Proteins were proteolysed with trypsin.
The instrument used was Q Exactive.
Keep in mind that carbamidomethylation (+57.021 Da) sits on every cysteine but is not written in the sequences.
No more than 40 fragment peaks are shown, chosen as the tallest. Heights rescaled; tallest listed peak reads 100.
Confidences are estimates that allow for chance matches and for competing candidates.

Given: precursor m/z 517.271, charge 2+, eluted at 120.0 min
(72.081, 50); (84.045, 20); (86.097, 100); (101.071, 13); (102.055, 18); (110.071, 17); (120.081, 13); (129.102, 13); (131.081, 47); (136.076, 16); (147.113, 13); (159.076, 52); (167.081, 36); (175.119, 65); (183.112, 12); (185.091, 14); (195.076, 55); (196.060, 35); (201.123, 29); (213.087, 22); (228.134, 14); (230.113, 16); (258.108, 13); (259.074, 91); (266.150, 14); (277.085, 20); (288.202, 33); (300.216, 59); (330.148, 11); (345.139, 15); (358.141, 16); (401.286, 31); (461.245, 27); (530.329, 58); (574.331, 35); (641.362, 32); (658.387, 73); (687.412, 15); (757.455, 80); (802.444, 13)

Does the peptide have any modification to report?
Yes. Modification list: oxidation on M2.

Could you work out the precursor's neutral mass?
1032.527 Da, from (m/z − 1.00728) × 2.

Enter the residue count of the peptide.
The peptide has 8 residues.

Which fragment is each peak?
y1 +R	175.119
y2 +L	288.202
y3 +I	401.286
y4 +E	530.329
y5 +Q	658.387
y6 +V	757.455
b2 +EM[Oxidation]	277.085
y5-NH3	641.362
b2-CH4SO	213.087
b2-H2O	259.074
b3-H2O	358.141
a1	102.055
internal VQ	228.134
internal QE-CO	230.113
internal QE	258.108
imm. V	72.081
imm. E-H2O	84.045
imm. L/I	86.097
imm. Q	101.071

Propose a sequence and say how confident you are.
1. EM[Oxidation]VQEILR, 99%

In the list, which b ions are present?
b2.

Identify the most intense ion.
The ion at m/z 86.097 is imm. L/I, corresponding to the immonium ion of leucine or isoleucine.

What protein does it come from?
Far upstream element-binding protein 2 (khsrp, A0A8M1ND02), residues 256 to 263.

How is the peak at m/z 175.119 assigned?
The annotation at m/z 175.119 is y1, which stands for the last residue (R), charge 1+.